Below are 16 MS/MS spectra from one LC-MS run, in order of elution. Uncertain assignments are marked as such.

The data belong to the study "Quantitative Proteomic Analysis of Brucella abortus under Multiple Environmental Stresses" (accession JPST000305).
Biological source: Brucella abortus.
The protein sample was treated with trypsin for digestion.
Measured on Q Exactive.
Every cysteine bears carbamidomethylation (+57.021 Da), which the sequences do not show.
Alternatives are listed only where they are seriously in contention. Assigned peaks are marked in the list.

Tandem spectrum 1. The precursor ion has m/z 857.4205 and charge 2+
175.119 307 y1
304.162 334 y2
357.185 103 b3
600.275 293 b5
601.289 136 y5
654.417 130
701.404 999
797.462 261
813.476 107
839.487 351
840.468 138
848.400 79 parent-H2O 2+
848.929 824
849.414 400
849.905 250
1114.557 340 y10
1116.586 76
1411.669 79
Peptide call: RAEQDAAGWKPAEER
Chance of being right: 0.90
Alternative assignments: none found

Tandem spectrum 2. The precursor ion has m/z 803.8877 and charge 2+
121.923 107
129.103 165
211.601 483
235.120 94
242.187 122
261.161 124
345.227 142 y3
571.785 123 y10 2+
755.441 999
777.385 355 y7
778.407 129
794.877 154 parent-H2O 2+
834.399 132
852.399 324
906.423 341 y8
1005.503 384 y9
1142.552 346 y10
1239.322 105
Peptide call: ETPHHVEPGYDGLR
Chance of being right: 0.90
Alternative assignments: none found

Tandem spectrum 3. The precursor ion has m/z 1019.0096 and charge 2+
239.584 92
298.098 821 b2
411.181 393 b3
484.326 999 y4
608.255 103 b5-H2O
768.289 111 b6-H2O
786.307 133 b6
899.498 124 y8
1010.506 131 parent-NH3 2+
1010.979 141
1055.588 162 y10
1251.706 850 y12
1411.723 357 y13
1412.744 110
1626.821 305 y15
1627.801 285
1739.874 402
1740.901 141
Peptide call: CHLNTCPVGVATQDPVLR
Chance of being right: 0.90
Alternative assignments: none found

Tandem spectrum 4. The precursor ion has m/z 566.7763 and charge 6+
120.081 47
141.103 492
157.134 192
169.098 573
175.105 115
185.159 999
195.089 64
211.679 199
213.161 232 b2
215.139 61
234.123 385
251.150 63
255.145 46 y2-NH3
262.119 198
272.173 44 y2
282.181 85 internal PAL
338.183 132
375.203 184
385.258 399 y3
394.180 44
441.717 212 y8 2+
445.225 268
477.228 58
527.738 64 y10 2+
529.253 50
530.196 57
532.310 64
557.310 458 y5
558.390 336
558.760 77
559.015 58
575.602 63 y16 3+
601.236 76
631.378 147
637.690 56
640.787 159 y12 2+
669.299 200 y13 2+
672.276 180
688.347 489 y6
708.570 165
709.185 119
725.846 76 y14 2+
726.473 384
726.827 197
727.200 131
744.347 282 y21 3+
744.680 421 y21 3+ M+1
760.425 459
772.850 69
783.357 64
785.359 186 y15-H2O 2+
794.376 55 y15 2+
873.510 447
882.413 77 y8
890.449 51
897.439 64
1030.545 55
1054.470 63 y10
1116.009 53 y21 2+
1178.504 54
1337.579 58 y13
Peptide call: IVPALAAGGHYDPGNTHHHLGPEGDGHMGDLPR
Chance of being right: 0.90
Alternative assignments: none found

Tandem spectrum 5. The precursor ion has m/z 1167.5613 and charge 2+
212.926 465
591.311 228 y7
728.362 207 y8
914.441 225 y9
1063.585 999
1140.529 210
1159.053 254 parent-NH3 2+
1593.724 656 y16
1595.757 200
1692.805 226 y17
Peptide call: GPGTDLTVGLADGHEWHGGASTAK
Chance of being right: 0.60
Alternative assignments: other, probability 0.40

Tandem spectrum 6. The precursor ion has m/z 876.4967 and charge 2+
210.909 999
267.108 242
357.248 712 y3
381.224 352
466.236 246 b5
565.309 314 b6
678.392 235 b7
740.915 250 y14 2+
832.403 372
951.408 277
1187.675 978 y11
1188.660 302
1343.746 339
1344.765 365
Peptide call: GTLHGVIVQFGGQTPLK
Chance of being right: 0.90
Alternative assignments: none found

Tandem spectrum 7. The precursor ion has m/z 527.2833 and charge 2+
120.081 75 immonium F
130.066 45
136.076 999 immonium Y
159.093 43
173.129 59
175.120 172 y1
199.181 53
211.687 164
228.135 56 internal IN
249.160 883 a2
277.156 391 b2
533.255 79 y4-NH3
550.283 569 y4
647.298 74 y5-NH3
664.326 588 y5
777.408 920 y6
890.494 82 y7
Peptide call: YLINPMFR
Chance of being right: 0.99
Alternative assignments: none found

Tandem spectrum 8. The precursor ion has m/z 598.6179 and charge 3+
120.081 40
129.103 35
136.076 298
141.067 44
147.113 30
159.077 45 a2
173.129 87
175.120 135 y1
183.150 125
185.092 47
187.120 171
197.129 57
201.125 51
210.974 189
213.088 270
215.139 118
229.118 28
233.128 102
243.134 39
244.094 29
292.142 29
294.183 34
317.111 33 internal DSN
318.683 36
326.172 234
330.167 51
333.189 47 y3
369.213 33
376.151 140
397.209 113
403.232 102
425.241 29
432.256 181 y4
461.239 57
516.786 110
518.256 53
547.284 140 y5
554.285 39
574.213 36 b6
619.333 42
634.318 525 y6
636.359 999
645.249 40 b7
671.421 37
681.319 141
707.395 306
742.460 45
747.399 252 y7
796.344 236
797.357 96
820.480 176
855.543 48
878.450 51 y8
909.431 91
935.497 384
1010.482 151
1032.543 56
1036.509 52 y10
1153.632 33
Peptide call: ADSNDAALTGMLSDVASR
Chance of being right: 0.98
Alternative assignments: none found

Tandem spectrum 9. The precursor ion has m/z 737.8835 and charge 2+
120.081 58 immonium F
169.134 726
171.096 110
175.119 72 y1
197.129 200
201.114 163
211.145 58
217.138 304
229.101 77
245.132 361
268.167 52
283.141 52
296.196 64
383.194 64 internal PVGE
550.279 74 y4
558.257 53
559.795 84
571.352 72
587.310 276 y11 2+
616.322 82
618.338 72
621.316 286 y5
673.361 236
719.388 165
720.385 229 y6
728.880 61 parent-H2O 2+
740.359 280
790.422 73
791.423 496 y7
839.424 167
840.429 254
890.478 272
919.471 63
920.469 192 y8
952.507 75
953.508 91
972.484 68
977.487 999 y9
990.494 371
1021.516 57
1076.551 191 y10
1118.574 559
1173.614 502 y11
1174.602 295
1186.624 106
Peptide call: IGMPVGEAVAFMPR
Chance of being right: 0.99
Alternative assignments: none found

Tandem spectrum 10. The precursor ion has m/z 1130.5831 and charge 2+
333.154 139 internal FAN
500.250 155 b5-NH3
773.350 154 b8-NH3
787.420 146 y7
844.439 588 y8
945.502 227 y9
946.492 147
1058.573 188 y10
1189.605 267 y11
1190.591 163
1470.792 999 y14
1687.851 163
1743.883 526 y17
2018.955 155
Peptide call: AFANIGSEPALMLTGPVDVTEK
Chance of being right: 0.90
Alternative assignments: none found

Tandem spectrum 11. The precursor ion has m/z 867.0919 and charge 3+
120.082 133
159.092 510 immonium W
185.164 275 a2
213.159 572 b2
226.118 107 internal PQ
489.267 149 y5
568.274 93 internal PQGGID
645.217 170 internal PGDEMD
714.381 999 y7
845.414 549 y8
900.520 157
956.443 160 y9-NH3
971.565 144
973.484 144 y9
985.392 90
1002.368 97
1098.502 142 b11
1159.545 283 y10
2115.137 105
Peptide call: IVIPGDEMDGATQLWQMPQGGIDK
Chance of being right: 0.90
Alternative assignments: none found

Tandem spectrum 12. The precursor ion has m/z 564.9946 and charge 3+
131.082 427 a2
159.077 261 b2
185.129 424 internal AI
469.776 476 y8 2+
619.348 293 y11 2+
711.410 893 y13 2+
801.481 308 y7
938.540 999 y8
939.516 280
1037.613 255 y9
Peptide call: SAIAIEAVHETLAVLR
Chance of being right: 0.90
Alternative assignments: none found

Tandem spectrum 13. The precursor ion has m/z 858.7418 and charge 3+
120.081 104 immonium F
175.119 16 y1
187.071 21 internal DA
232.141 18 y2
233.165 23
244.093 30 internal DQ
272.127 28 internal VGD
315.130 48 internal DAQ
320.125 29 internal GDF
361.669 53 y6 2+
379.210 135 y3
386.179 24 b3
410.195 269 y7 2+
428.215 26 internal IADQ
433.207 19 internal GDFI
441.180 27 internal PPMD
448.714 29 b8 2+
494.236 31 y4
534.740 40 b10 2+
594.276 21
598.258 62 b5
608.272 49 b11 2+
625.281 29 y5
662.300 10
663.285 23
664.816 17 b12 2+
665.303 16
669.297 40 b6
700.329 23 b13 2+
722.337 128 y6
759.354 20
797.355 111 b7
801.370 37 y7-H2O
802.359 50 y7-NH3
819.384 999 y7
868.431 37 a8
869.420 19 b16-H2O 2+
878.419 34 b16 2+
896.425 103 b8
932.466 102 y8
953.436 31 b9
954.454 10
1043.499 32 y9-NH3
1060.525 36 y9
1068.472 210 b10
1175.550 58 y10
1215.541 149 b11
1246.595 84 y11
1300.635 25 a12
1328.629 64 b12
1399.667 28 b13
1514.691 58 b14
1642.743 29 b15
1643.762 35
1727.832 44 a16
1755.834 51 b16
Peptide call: DRNPDAQVGDFIADQLPPMDFGR
Chance of being right: 0.99
Alternative assignments: none found

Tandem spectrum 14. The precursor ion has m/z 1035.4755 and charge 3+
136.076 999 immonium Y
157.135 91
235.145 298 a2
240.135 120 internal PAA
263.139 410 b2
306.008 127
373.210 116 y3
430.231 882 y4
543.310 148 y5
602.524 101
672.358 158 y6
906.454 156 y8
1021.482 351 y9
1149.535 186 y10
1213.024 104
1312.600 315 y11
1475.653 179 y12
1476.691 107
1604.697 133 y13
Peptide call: VYYPAAFMTNDNLEYYQDAYEIGPEK
Chance of being right: 0.90
Alternative assignments: none found

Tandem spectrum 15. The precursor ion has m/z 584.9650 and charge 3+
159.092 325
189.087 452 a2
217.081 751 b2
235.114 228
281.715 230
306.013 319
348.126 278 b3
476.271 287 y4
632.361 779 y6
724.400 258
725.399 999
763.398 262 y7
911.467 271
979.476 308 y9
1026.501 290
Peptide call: SEMLTVLSEMGVTVEK
Chance of being right: 0.90
Alternative assignments: none found

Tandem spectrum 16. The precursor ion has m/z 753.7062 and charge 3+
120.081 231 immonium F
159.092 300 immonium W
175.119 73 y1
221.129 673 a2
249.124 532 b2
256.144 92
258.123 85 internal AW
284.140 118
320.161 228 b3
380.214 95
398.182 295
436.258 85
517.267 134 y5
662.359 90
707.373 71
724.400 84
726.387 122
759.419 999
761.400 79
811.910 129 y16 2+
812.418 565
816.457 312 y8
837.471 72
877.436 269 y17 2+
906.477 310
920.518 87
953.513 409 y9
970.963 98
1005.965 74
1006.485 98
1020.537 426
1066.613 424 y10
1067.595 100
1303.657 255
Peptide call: TFAWMGDGNNVLHSLVEAAAR
Chance of being right: 0.90
Alternative assignments: none found